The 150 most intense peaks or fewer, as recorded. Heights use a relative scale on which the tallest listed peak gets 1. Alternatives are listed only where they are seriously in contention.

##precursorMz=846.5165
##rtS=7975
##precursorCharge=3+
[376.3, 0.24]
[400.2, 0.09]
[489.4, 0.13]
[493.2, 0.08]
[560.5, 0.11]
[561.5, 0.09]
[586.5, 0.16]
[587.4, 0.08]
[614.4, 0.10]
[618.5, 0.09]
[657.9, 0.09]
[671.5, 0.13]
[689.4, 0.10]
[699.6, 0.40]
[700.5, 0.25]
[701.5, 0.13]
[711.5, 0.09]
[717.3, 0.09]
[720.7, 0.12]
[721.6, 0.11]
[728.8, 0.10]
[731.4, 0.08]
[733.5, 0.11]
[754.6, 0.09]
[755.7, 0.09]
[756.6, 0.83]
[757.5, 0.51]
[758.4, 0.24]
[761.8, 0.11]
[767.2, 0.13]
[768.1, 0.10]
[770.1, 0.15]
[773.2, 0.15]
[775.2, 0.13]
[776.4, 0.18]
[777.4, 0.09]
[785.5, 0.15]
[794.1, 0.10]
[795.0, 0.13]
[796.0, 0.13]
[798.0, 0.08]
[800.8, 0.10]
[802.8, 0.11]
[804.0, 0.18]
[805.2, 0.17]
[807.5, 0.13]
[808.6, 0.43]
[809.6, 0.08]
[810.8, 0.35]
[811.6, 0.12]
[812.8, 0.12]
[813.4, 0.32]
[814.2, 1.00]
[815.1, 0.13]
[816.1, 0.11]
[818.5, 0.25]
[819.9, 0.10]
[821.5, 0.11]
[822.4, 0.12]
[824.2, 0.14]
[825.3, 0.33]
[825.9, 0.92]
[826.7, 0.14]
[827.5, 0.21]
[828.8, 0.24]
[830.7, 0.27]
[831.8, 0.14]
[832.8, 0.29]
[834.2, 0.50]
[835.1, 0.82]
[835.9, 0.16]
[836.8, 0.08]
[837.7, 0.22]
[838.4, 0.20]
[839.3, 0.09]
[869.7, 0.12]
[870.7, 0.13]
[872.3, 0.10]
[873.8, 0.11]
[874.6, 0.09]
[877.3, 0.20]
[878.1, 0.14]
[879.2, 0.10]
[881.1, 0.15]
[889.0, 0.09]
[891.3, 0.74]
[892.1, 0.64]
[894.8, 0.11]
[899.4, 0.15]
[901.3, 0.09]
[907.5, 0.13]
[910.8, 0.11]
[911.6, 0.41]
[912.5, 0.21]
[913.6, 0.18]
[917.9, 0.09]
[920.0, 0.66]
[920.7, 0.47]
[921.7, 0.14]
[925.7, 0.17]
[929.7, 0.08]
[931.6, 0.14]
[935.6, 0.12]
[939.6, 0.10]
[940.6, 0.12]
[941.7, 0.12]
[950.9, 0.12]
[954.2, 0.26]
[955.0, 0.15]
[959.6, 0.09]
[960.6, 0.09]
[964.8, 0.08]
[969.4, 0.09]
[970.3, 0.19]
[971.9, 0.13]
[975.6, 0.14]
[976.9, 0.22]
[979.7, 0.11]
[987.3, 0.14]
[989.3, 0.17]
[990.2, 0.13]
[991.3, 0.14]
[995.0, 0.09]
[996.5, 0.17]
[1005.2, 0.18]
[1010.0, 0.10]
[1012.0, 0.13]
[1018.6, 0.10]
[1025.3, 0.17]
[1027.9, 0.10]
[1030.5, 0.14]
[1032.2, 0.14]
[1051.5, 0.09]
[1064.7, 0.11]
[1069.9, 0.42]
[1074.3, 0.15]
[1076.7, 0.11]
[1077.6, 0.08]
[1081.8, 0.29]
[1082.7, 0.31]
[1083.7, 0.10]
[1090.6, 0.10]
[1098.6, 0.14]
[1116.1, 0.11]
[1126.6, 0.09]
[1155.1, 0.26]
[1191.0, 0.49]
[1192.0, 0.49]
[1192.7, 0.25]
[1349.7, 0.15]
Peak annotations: 376.3: y(1), 489.4: y(2), 560.5: y(3), 586.5: b(3), 587.4: b(3) 13C, 699.6: b(4), 756.6: y(5), 757.5: y(5) 13C, 814.2: y(11)++, 835.1: b(11)++, 869.7: y(6), 891.3: b(12)++, 911.6: b(6), 912.5: b(6) 13C, 920.0: y(13)++, 976.9: y(14)++, 1025.3: b(15)++, 1069.9: y(15)++, 1081.8: b(16)++
Assignment: (+229.16)-GIWIPDGEN(+0.98)VK(+229.16)IPVAIK(+229.16)
Posterior probability: 0.65
Observed mass: 2536.528 Da

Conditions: Organism(s): Homo sapiens. Cleavage enzyme: trypsin. Instrument: Orbitrap Fusion Lumos (fragmentation by CID). Expect fragment mass errors of up to 0.5 m/z.